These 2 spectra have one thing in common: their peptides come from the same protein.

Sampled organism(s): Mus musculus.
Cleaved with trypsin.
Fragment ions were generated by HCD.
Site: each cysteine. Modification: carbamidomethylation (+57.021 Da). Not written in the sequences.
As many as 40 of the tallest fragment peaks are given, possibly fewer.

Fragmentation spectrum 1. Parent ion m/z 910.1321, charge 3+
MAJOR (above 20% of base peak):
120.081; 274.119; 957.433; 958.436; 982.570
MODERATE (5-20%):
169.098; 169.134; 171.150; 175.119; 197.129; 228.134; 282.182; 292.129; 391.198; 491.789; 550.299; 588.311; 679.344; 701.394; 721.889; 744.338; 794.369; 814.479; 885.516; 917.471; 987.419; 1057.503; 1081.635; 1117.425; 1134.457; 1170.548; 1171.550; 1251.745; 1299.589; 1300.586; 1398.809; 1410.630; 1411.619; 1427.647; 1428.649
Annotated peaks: 175.12 y1 +R; 588.31 y5; 701.39 y6 +I; 814.48 y7 +I; 885.52 y8 +A; 982.57 y9 +P; 491.79 y9++; 1081.64 y10 +V; 1251.75 y12 +GI; 1398.81 y13 +F; 744.34 b6; 987.42 b8 +QD; 1134.46 b9 +M(ox); 1117.43 b9-NH3; 169.10 int. PA; 169.13 int. PV-CO; 197.13 int. PV; 228.13 int. VQ; 282.18 int. PAI; 120.08 imm F
Possible sequences: {"LQCENVQDM(ox)PVFGIVPAIIQTPSR": "99%"}

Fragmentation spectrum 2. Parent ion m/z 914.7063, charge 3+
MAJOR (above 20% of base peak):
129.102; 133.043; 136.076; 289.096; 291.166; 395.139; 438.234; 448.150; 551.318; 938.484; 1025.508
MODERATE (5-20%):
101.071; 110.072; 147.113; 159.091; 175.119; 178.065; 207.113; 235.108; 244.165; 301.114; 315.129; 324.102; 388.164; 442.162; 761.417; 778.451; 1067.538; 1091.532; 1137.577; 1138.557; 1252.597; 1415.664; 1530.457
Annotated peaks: 147.11 y1 +K; 291.17 y3 +GS; 438.23 y4 +F; 551.32 y5 +I; 778.45 y7 +QV; 938.48 y8 +C; 1137.58 y10 +AQ; 1252.60 y11 +D; 1415.66 y12 +Y; 235.11 b2 +AY; 395.14 b3 +C; 129.10 y1-H2O; 761.42 y7-NH3; 207.11 a2; 289.10 int. CQ; 315.13 int. DAQ; 324.10 int. YC; 388.16 int. CQV; 442.16 int. YYD; 101.07 imm Q; 133.04 imm C(cam); 136.08 imm Y
Possible sequences: {"AYCYNGM(ox)CQYYDAQCQVIFGSK": "99%"}

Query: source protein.
Disintegrin and metalloproteinase domain-containing protein 9 (Adam9, Q61072).

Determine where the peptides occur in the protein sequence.
AYCYNGMCQYYDAQCQVIFGSK (510-531), LQCENVQDMPVFGIVPAIIQTPSR (573-596).

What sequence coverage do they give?
46 of 845 residues; coverage 5%.